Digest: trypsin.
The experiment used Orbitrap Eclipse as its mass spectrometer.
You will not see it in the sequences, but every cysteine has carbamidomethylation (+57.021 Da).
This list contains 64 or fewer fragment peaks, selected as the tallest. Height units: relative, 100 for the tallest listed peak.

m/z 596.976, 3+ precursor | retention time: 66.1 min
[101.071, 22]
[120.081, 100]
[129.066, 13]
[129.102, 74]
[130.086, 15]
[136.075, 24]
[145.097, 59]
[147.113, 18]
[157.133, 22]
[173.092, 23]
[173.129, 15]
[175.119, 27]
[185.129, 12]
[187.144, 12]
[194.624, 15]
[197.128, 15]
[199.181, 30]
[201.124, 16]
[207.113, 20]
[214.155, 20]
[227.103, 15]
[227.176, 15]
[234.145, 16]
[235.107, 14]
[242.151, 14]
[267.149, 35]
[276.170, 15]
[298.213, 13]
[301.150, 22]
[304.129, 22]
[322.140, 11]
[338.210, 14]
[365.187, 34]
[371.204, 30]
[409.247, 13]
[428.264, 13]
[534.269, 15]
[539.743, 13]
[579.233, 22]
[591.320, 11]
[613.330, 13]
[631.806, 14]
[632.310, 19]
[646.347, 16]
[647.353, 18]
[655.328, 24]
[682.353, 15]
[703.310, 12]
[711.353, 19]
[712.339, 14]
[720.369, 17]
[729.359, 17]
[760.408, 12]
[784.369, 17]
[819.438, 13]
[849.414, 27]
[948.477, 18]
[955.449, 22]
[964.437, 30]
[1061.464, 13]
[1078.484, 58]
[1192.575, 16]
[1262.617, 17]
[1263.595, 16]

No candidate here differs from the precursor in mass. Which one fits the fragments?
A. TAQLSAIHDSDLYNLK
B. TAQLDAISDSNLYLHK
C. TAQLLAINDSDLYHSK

Selected: C, TAQLLAINDSDLYHSK.

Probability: 99%
Explained peaks: 101.071 (immonium Q) | 129.102 (y1-H2O) | 130.086 (y1-NH3) | 136.075 (immonium Y) | 145.097 (a2) | 147.113 (y1) | 173.092 (b2) | 234.145 (y2) | 298.213 (LLA internal) | 301.150 (b3) | 371.204 (y3) | 534.269 (y4) | 539.743 (y9++) | 631.806 (y11++) | 632.310 (y11++ isotope) | 647.353 (y5) | 849.414 (y7) | 964.437 (y8) | 1061.464 (y9-NH3) | 1078.484 (y9)